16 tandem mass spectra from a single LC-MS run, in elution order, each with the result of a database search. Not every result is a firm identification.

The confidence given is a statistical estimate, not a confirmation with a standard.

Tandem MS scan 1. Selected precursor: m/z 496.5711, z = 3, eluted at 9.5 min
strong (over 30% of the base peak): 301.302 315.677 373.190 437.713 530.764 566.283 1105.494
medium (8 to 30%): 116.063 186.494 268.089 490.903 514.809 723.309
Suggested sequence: GGNQASVEN(deam)GNAGRR
Chance of being right: 85%
Precursor mass error: +2.8 ppm
Cleavages seen: 5 of 14
Taxon: Homo sapiens
Measured neutral mass: 1486.691 Da
Marked peaks: y6^2 (315.677), y7^2 (373.190), y8^2 (437.713), precursor-17^3 (490.903), y10^2 (530.764), y11^2 (566.283)

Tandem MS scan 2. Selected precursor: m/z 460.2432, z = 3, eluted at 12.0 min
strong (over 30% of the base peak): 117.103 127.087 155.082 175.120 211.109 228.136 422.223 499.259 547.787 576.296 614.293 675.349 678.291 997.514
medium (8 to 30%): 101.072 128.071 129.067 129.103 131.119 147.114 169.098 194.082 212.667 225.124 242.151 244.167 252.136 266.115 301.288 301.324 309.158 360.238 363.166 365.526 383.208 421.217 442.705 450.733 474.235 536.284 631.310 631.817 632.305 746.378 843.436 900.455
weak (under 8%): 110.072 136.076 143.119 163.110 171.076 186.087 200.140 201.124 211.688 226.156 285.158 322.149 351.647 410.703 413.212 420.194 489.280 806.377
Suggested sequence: VQGPPGPAGEEGKR
Chance of being right: 99%
Precursor mass error: +5.6 ppm
Cleavages seen: 10 of 13
Taxon: Homo sapiens
Measured neutral mass: 1377.708 Da
Marked peaks: imm. Q (101.072), int GP-28 (127.087), int AG (129.067), int GP (155.082), int PA (169.098), y1 (175.120), int QG (186.087), a2 (200.140), b2-17 (211.109), b2 (228.136), int GPP (252.136), b3 (285.158), int GPPG (309.158), y3 (360.238), y11^3 (365.526), y8-18^2 (413.212), y8^2 (422.223), y9^2 (450.733), y4 (489.280), y10^2 (499.259), b6 (536.284), y11^2 (547.787), y12^2 (576.296), y13-17^2 (631.817), y6 (675.349), y7 (746.378), y8 (843.436), y9 (900.455), y10 (997.514)

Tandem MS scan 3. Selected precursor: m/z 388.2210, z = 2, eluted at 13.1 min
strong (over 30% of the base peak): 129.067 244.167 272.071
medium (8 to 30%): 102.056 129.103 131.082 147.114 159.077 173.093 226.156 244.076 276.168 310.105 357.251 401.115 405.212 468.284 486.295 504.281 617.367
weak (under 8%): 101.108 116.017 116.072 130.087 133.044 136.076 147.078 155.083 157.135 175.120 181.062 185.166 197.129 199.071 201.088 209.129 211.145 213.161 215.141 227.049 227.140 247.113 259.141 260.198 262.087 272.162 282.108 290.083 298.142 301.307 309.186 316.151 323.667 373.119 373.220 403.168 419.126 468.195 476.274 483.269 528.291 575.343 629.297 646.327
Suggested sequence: SALVETR
Chance of being right: 95%
Precursor mass error: +5.0 ppm
Cleavages seen: 5 of 6
Taxon: Homo sapiens
Measured neutral mass: 774.427 Da
Marked peaks: imm. E (102.056), a2 (131.082), b2 (159.077), y1 (175.120), a3 (244.167), y2-17 (259.141), b3 (272.162), y2 (276.168), y5^2 (309.186), y3 (405.212), y4 (504.281), y5 (617.367)

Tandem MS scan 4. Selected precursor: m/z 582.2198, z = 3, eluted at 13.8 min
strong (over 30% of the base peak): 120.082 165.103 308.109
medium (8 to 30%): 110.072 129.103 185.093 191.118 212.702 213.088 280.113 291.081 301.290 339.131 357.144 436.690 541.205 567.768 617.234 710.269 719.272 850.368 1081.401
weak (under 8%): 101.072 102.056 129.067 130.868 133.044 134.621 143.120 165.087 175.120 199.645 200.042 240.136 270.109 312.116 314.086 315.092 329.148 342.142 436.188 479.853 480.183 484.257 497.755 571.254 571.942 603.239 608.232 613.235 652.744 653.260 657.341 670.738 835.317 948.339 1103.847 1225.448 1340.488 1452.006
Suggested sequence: FC(cam)PDGSPSEC(cam)HEHAD
Chance of being right: 90%
Precursor mass error: +7.0 ppm
Cleavages seen: 6 of 14
Taxon: Homo sapiens
Measured neutral mass: 1743.638 Da
Marked peaks: imm. E (102.056), imm. H (110.072), imm. F (120.082), imm. C(cam) (133.044), int PDG (270.109), a2 (280.113), b2 (308.109), int GSPS (329.148), y3 (342.142), int PDGS (357.144), y13^3 (479.853), y13^3 M+1 (480.183), y9^2 (541.205), y5 (608.232), y11^2 (613.235), y12^2 (670.738), y13-18^2 (710.269), y13^2 (719.272), y9 (1081.401), y11 (1225.448), y12 (1340.488)

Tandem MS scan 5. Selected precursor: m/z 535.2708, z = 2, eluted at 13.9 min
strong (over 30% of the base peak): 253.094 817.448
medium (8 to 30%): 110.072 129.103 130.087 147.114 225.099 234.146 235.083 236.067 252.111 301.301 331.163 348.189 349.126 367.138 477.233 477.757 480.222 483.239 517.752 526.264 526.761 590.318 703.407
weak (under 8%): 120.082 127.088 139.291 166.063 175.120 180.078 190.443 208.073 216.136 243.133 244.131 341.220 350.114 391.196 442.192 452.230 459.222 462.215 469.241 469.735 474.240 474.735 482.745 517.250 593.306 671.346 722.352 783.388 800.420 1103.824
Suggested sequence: DHNLLENSK
Chance of being right: 99%
Precursor mass error: +6.6 ppm
Cleavages seen: 8 of 8
Taxon: Homo sapiens
Measured neutral mass: 1068.527 Da
Marked peaks: imm. H (110.072), y1-18 (129.103), y1-17 (130.087), y1 (147.114), y2-18 (216.136), a2 (225.099), y2 (234.146), b2-18 (235.083), int LE (243.133), int HN (252.111), b2 (253.094), y3-17 (331.163), int NLL (341.220), y3 (348.189), b3-18 (349.126), b3-17 (350.114), b3 (367.138), a4 (452.230), y4-18 (459.222), b8^2 (462.215), y8-17^2 (469.241), y4 (477.233), y8^2 (477.757), b4 (480.222), precursor-18^2 (526.264), precursor-17^2 (526.761), y5 (590.318), b5 (593.306), y6 (703.407), b6 (722.352), y7-17 (800.420), y7 (817.448)

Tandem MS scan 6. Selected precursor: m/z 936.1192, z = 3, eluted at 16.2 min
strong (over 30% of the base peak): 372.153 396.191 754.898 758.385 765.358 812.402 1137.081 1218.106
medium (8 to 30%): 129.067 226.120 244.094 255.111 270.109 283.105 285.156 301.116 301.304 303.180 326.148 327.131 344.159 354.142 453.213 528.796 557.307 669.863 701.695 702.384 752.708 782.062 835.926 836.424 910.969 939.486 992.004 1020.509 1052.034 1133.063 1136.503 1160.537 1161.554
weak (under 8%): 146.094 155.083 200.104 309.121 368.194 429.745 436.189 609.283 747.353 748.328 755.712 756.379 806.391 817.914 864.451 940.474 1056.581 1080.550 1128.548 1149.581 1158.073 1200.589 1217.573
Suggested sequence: STHTDGGGSSPAGEQEPSQHRTGAAVQR at M+1
Chance of being right: 55%
Measured neutral mass: 2805.336 Da (M+1 peak)
Marked peaks: y2 (303.180), b3 (326.148), y8^2 (429.745), y7 (702.384)

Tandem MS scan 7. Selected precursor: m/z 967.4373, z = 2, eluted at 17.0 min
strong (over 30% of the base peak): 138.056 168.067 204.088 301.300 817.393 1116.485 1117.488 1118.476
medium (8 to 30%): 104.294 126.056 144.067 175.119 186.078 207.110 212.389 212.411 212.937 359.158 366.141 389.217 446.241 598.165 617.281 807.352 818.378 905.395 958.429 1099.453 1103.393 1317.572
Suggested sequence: KDNC(cam)VTVPN(deam)SGQEDVDR
Chance of being right: 85%
Precursor mass error: +6.1 ppm
Cleavages seen: 6 of 16
Taxon: Homo sapiens
Measured neutral mass: 1932.860 Da
Marked peaks: y1 (175.119), y3 (389.217), b5 (617.281), b7 (817.393), y7 (818.378), y8 (905.395), precursor-18^2 (958.429), b10-17 (1099.453), b10 (1116.485), y10 (1117.488), y12 (1317.572)

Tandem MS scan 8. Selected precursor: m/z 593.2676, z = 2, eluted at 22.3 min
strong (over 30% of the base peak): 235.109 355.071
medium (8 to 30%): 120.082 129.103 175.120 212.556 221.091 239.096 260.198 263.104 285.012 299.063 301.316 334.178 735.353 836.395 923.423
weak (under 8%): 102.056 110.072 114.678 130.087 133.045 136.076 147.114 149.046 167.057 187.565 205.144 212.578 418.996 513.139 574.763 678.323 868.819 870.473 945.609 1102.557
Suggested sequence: DFSTGETC(cam)IR
Chance of being right: 99%
Precursor mass error: +6.3 ppm
Cleavages seen: 5 of 9
Taxon: Homo sapiens
Measured neutral mass: 1184.521 Da
Marked peaks: imm. E (102.056), imm. F (120.082), imm. C(cam) (133.045), y1 (175.120), a2 (235.109), b2 (263.104), y5 (678.323), y6 (735.353), y7 (836.395), y8 (923.423)

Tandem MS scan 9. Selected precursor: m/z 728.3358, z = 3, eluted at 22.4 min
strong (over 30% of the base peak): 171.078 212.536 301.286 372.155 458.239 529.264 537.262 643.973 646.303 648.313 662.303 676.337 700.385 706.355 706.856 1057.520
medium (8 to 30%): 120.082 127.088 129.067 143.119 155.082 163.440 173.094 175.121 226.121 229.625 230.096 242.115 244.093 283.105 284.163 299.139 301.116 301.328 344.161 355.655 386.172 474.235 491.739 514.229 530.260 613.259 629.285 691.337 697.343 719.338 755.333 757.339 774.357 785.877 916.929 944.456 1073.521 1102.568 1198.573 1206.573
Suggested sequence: GDAGAP(ox)GAP(ox)GSQGAP(ox)GLQGMPGER
Chance of being right: 40%
Measured neutral mass: 2181.986 Da
Marked peaks: y1 (175.121), y4^2 (229.625), int GAP(ox) (242.115), b3 (244.093), b4-18 (283.105), int P(ox)GL (284.163), int GAP(ox)G (299.139), b4 (301.116), y3-17 (344.161), b5 (372.155), int P(ox)GSQ (386.172), y4 (458.239), int P(ox)GSQGA (514.229), y10^2 (529.264), b8 (613.259), y6-17 (629.285), y6 (646.303), y13-18^2 (648.313), y7-17 (757.339), y7 (774.357), y16^2 (785.877), y9 (944.456), y10 (1057.520)

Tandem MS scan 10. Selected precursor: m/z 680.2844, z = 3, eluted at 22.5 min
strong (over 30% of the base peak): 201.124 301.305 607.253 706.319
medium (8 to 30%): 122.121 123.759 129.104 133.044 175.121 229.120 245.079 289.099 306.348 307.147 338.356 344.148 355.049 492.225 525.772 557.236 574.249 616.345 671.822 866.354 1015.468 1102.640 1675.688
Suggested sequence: DIDEC(cam)QQGNLC(cam)VN(deam)GQC(cam)K
Chance of being right: 90%
Precursor mass error: +6.0 ppm
Cleavages seen: 7 of 16
Taxon: Homo sapiens
Measured neutral mass: 2037.831 Da
Marked peaks: y1-18 (129.104), imm. C(cam) (133.044), a2 (201.124), b2 (229.120), int DE (245.079), int C(cam)Q (289.099), y2 (307.147), b3 (344.148), y4 (492.225), y5 (607.253), y6 (706.319), y7 (866.354)

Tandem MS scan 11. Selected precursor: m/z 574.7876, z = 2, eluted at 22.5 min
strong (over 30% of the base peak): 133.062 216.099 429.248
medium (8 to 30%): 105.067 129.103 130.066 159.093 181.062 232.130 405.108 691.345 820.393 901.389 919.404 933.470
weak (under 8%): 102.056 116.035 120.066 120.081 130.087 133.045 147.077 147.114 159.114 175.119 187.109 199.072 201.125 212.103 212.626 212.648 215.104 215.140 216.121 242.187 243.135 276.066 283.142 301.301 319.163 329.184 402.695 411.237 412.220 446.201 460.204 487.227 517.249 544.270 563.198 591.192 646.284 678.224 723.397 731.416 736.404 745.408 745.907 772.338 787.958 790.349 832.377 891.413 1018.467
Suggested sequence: SQLEFDPNAK
Chance of being right: 99%
Precursor mass error: +8.4 ppm
Cleavages seen: 5 of 9
Taxon: Homo sapiens
Measured neutral mass: 1147.561 Da
Marked peaks: imm. E (102.056), imm. F (120.081), y1-18 (129.103), y1-17 (130.087), y1 (147.114), b2-17 (199.072), y2-17 (201.125), b2 (216.099), int PNA (283.142), b3 (329.184), y4-18 (411.237), y4-17 (412.220), y4 (429.248), y6 (691.345), y7 (820.393), y8 (933.470)

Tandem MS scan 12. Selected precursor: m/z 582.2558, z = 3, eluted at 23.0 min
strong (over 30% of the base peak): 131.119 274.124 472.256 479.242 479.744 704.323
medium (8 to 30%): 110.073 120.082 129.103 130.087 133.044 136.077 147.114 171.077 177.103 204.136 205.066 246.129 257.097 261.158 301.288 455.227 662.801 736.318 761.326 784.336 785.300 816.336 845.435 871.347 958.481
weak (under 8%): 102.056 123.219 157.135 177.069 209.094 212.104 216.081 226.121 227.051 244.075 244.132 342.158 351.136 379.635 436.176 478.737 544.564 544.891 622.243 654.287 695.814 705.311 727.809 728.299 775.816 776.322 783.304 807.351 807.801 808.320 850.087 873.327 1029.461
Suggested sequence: LC(cam)M(ox)GSGLNLC(cam)EPNNK plus a sodium ion in place of a proton (+21.982 Da), site not determined
Chance of being right: 90%
Taxon: Homo sapiens
Measured neutral mass: 1743.746 Da
Marked peaks: y1-18 (129.103), y1-17 (130.087), imm. C(cam) (133.044), y1 (147.114), y2-17 (244.132), a2 (246.129), y2 (261.158), b2 (274.124), y4-17 (455.227), y4 (472.256), y14^3 (544.564), b6 (622.243), y12-17^2 (654.287), y12^2 (662.801), y13-64^2 (704.323), y13-17^2 (727.809), y13^2 (736.318), y6 (783.304), y14-64^2 (784.336), y14^2 (816.336)

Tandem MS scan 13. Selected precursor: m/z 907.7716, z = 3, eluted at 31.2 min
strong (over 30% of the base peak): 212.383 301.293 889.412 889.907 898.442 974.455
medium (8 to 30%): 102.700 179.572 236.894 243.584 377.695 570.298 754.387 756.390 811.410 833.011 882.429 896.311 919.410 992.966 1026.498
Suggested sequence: GFTGLQGLP(ox)GPP(ox)GPSGDQGASGP(ox)AGPSGPR
Chance of being right: 30%
Measured neutral mass: 2720.293 Da
Marked peaks: y8^2 (377.695), y6 (570.298), y8 (754.387), y9 (811.410), y20^2 (889.412), y20^2 M+1 (889.907), y10 (898.442), y22^2 (974.455), y12 (1026.498)

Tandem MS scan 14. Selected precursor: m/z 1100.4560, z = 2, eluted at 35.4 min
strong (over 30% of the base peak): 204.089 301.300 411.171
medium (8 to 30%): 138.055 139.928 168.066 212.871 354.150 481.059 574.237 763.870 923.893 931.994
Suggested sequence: C(pyrocam)PIGYSGLSC(cam)ESC(cam)DAHFTR
Chance of being right: 35%
Measured neutral mass: 2198.897 Da
Marked peaks: b3 (354.150), b4 (411.171), b5 (574.237), y16^2 (923.893)

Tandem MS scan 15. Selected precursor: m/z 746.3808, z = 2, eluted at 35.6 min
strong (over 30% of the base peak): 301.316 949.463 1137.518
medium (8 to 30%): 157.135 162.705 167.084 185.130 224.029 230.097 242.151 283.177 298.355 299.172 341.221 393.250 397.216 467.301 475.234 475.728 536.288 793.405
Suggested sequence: ALGLGMPC(cam)GVYTPR
Chance of being right: 90%
Precursor mass error: +6.5 ppm
Cleavages seen: 5 of 13
Taxon: Homo sapiens
Measured neutral mass: 1490.747 Da
Marked peaks: a2 (157.135), b2 (185.130), b3 (242.151), int LGLG (341.221), y8^2 (475.234), y4 (536.288), y8 (949.463), y10 (1137.518)

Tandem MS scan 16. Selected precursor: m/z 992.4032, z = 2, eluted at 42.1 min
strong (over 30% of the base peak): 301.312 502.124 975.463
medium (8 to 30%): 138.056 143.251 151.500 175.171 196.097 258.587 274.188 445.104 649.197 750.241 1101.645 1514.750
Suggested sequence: C(pyrocam)EDGGFTC(cam)VPLC(cam)SEDVR
Chance of being right: 35%
Measured neutral mass: 1982.792 Da
Marked peaks: y2 (274.188), b4 (445.104), b5 (502.124), b6 (649.197), b7 (750.241), y8 (975.463)

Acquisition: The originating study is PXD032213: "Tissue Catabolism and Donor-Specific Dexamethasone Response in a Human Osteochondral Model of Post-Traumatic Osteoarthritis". The sample originates from Homo sapiens. Recorded for this sample: material: explant culture medium; clinical group: normal (Collins grade 0-1); treatment: no treatment; time: pooled medium days 3-21; medium: low-glucose phenol red-free DMEM. Proteins were subjected to digestion with trypsin. Spectra were acquired by HCD fragmentation; the instrument was Q Exactive HF-X.